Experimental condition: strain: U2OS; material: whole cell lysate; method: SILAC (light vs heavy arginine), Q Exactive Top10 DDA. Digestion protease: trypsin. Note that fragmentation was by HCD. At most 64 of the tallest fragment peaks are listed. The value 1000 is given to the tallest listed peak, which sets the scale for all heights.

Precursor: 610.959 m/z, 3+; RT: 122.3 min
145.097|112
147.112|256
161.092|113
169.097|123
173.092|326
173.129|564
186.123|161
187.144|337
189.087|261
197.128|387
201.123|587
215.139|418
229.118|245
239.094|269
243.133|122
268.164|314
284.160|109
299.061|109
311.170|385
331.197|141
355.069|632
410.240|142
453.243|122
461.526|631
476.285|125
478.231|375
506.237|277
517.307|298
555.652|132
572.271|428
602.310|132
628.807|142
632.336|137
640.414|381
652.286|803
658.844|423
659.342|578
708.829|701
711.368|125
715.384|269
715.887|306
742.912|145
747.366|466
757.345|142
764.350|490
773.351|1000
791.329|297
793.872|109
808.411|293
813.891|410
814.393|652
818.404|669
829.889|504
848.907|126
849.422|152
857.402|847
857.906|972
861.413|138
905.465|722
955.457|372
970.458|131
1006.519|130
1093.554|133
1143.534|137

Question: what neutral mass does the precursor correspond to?
That works out to 1829.855 Da: (m/z − 1.00728) × 3.

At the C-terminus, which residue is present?
R (arginine).

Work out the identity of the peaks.
517.307	y5
632.336	y6 +D
747.366	y7 +N[Deamidated]
818.404	y8 +A
955.457	y9 +H
478.231	y9 2+
1143.534	y11 +ST
572.271	y11 2+
652.286	y12 2+ +C[Carbamidomethyl]
708.829	y13 2+ +L
773.351	y14 2+ +E
829.889	y15 2+ +I
173.092	b2 +AT
764.350	y14-H2O 2+
268.164	b3-H2O
757.345	b7-H2O
145.097	a2

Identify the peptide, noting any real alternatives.
ATIELC[Carbamidomethyl]STHAN[Deamidated]DASALR, probability 0.99

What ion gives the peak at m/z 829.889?
The peak at m/z 829.889 is y15 2+: the last 15 residues (IELCSTHANDASALR), charge 2+.

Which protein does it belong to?
Exportin-2 (CSE1L, P55060), residues 190 to 206.